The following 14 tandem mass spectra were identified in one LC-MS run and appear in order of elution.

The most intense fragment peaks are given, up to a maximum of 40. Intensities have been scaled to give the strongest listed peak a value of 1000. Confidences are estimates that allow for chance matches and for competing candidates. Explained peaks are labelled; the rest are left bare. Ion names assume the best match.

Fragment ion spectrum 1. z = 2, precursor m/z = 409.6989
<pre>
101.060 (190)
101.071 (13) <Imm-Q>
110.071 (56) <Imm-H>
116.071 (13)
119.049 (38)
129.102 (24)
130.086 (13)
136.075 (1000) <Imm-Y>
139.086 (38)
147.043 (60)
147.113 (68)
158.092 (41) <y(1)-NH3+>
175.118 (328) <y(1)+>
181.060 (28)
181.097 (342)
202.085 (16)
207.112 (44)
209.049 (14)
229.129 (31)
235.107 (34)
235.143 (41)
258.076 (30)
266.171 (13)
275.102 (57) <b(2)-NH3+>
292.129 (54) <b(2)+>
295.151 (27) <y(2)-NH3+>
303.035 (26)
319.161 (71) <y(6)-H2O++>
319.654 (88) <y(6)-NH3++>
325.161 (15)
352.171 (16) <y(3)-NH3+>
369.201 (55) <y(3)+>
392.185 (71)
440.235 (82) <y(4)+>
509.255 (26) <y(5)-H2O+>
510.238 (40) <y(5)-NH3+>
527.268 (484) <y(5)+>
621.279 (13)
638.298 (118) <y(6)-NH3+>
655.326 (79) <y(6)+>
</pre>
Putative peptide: YQSAGHR (prob. 98%)
Elemental formula: C34H51N13O11
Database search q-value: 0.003
Observed mass: 817.383 Da
Order not fixed by the main ion series: G5-H6

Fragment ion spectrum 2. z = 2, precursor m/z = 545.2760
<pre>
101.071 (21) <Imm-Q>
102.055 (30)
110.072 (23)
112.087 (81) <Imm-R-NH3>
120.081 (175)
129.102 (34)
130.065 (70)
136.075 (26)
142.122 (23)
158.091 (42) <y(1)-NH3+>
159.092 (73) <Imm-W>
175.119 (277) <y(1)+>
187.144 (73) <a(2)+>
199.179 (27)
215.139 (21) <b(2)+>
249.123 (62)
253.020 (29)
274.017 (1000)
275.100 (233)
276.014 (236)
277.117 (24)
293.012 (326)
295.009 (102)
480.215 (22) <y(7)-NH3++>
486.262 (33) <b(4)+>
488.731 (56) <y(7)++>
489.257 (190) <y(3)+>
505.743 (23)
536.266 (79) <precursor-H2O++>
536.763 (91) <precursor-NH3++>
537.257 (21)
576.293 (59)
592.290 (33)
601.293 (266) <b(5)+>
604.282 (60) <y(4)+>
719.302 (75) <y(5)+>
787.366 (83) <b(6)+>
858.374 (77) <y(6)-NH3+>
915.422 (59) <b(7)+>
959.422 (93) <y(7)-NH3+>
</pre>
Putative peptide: LTRDDWQR (prob. 99%)
Elemental formula: C46H72N16O15
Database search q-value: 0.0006
Observed mass: 1088.537 Da
Order not fixed by the main ion series: none

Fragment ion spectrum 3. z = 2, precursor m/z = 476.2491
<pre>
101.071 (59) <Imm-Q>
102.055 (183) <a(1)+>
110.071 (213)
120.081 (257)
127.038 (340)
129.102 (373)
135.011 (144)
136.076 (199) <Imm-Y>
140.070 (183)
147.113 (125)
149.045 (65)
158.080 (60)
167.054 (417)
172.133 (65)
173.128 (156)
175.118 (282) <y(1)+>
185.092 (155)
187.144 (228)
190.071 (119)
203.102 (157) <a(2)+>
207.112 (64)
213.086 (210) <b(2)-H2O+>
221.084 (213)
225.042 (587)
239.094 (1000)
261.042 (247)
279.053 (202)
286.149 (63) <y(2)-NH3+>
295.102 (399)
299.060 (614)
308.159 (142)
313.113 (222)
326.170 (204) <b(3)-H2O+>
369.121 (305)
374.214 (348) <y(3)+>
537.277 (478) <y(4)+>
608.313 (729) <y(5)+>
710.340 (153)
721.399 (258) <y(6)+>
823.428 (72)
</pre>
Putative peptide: ETIAYAQR (prob. 99%)
Elemental formula: C41H66N12O14
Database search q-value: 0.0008
Observed mass: 950.484 Da
Order not fixed by the main ion series: E1-T2, A6-Q7

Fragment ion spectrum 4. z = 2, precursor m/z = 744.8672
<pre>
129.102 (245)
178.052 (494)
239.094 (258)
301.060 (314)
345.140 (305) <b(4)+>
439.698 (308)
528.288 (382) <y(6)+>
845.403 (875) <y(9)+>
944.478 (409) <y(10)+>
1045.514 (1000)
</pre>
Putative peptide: GSEAVTVTSEPAAGGR (prob. 90%)
Elemental formula: C60H101N19O25
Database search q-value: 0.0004
Observed mass: 1487.720 Da
Order not fixed by the main ion series: G1-A4, V5-T6, T8-E10, P11-R16

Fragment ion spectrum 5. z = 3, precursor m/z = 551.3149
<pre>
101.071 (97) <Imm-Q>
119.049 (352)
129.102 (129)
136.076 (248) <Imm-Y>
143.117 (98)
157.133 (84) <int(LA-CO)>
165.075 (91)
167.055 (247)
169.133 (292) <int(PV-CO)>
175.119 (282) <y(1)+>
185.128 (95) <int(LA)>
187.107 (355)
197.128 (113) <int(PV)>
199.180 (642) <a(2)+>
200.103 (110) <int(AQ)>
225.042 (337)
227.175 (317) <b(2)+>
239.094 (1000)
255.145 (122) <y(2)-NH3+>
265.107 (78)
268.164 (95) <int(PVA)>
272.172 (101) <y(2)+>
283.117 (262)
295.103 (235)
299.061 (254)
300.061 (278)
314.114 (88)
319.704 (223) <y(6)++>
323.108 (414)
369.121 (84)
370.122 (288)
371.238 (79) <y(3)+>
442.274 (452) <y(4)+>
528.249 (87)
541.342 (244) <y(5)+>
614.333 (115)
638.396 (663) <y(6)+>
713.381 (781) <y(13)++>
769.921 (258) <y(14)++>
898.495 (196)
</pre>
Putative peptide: LLAQGRDPYPVAVPR (prob. 99%)
Elemental formula: C75H122N22O20
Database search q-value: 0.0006
Observed mass: 1650.923 Da
Order not fixed by the main ion series: A3-Y9

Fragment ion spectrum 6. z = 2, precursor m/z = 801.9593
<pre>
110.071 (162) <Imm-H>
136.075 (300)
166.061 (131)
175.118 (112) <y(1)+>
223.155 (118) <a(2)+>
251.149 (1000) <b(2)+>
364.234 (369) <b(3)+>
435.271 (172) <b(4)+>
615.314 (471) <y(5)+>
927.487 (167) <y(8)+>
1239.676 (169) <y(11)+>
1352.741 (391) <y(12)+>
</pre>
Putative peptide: LHLALQQAIPQQSR (prob. 90%)
Elemental formula: C70H119N23O20
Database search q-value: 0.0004
Observed mass: 1601.904 Da
Order not fixed by the main ion series: L1-H2, L5-Q6, Q7-I9, P10-S13

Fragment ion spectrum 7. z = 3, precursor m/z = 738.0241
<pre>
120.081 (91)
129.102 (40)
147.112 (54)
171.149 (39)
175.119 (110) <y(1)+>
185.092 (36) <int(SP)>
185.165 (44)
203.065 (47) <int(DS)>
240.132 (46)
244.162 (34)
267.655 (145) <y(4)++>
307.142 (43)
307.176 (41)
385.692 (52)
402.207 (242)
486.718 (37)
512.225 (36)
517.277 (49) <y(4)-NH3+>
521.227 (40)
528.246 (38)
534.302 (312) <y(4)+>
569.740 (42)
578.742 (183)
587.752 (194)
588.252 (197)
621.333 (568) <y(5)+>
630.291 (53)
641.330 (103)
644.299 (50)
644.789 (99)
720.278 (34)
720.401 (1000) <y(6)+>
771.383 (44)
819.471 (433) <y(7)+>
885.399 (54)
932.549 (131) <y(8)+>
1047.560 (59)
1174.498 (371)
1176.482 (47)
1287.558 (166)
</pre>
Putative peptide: (ac)-SRGM(ox)SGLEDSSDLVVSPYVR (prob. 90%)
Elemental formula: C92H150N26O35S
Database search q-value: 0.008
Observed mass: 2211.050 Da
Order not fixed by the main ion series: S1-D12, P17-V19

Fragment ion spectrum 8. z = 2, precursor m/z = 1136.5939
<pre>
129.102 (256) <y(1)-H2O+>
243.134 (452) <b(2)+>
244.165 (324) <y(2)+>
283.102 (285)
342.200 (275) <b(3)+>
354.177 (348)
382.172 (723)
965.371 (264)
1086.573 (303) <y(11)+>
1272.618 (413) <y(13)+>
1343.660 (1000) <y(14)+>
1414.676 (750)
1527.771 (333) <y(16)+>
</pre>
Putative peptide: LEVFNAALAAADGGPTTEATKPK (prob. 90%)
Elemental formula: C100H162N26O34
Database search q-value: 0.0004
Observed mass: 2271.173 Da
Order not fixed by the main ion series: L1-E2, F4-A7, L8-A9, A11-D12, G13-K21, P22-K23

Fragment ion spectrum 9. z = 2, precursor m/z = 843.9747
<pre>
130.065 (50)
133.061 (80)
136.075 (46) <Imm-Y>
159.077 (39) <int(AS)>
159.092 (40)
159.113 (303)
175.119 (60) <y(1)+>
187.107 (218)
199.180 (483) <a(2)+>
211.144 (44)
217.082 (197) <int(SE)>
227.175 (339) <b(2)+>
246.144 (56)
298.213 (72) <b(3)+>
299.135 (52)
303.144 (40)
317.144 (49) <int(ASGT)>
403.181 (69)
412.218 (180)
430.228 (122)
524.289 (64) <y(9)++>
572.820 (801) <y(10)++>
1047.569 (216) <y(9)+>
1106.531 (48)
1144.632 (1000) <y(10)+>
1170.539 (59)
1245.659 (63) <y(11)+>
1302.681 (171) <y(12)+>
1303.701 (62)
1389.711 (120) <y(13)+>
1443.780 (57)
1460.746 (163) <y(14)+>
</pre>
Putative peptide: LIASGTPPSEVAILYR (prob. 90%)
Elemental formula: C77H127N19O23
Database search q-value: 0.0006
Observed mass: 1685.935 Da
Order not fixed by the main ion series: P8-Y15

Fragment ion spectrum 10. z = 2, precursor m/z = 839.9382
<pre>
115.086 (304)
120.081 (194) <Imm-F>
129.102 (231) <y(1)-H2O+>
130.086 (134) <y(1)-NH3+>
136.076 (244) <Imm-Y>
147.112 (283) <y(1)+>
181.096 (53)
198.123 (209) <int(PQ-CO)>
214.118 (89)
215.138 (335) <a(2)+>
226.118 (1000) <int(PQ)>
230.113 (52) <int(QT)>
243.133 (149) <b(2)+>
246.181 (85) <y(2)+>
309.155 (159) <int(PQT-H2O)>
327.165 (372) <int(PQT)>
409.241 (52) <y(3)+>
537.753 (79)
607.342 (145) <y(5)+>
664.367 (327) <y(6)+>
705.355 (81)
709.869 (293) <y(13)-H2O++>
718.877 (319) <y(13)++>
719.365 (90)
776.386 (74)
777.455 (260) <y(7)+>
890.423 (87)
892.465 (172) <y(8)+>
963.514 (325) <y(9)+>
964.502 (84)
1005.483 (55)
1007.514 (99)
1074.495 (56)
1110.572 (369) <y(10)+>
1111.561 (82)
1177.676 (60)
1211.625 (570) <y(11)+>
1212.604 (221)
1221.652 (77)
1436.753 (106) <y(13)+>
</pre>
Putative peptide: ELPQTFADLGPTYVK (prob. 99%)
Elemental formula: C78H119N17O24
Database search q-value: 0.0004
Observed mass: 1677.862 Da
Order not fixed by the main ion series: E1-L2, P3-Q4, P11-T12

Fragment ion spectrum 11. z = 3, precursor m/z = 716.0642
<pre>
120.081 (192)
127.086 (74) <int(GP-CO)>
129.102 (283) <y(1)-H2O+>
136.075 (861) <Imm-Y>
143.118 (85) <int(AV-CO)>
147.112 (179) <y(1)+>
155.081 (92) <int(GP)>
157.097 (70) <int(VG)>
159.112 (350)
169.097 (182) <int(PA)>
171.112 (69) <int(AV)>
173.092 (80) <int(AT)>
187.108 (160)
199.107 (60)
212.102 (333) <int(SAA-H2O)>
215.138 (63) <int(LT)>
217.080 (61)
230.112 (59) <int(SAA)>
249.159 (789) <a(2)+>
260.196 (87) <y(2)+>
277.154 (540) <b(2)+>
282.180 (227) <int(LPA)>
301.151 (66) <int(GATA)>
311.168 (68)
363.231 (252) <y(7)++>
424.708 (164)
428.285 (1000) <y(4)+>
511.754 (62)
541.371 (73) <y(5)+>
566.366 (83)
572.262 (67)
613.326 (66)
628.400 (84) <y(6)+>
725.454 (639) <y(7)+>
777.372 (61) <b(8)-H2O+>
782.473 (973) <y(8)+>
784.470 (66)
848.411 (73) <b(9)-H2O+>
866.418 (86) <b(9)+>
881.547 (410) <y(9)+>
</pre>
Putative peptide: YLTSSAATAVGATAVGPSLPALK (prob. 90%)
Elemental formula: C96H160N24O31
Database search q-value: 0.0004
Observed mass: 2145.171 Da
Order not fixed by the main ion series: Y1-L2, T3-A9, V10-A14, P20-A21

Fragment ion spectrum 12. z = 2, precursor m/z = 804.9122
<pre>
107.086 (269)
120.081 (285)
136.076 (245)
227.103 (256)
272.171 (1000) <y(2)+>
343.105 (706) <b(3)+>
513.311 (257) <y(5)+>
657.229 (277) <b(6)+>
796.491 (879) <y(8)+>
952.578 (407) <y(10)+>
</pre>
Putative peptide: (pyro)-QAC(cam)DQAGVAVLGAIPR (prob. 90%)
Elemental formula: C68H113N21O22S
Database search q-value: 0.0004
Observed mass: 1607.810 Da
Order not fixed by the main ion series: Q1-C3, D4-A6, G7-V8, A9-L11, G12-I14, P15-R16

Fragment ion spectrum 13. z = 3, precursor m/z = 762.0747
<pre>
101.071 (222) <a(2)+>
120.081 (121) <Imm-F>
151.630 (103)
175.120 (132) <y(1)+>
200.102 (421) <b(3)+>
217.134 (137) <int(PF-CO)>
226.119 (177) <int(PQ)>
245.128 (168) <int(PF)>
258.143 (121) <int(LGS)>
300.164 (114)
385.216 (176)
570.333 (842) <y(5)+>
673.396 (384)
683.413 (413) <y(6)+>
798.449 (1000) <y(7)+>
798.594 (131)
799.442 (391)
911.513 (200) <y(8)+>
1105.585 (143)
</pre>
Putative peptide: AGAAGPFLGSTPFAQIDLPQVAR (prob. 90%)
Elemental formula: C104H162N28O30
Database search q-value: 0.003
Observed mass: 2283.202 Da
Order not fixed by the main ion series: A1-A3, A4-Q15, P19-A22

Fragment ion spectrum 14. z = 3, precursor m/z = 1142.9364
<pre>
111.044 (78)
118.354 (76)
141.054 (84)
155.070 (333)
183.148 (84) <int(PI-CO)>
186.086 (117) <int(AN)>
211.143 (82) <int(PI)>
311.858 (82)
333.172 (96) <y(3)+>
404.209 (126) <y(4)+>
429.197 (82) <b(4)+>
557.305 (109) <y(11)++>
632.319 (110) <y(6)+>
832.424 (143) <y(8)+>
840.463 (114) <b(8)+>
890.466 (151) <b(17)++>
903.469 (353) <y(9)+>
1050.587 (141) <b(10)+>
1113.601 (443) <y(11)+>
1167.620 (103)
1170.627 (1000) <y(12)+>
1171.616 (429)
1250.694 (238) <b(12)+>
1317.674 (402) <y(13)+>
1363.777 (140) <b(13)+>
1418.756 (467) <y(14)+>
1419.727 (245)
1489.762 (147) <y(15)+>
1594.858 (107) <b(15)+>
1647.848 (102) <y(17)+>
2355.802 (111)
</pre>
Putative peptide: LADELAARPISILC(cam)ANAGTATFGPIASLDLAGEK (prob. 90%)
Elemental formula: C150H248N40O49S
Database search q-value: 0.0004
Observed mass: 3425.787 Da
Order not fixed by the main ion series: L1-E4, L5-R8, P9-I10, S11-I12, C14-A15, N16-A17, G18-T19, P24-I25, S27-L28, D29-L30, G32-K34

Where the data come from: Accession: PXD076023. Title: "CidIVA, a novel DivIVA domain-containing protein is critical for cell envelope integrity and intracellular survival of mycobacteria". FLAG immunoprecipitation from cell lysates; reduction with TCEP, alkylation with iodoacetamide, trypsin digestion 16 h at 37 °C, C18 cleanup; LC-MS/MS on Orbitrap, Proteome Discoverer results. Sample details: organism: Mycobacterium smegmatis; material: cell lysate immunoprecipitate; treatment: anti-FLAG pull-down; time: 12 h growth. Proteins were subjected to digestion with trypsin. How were the spectra acquired? On orbitrap, using HCD.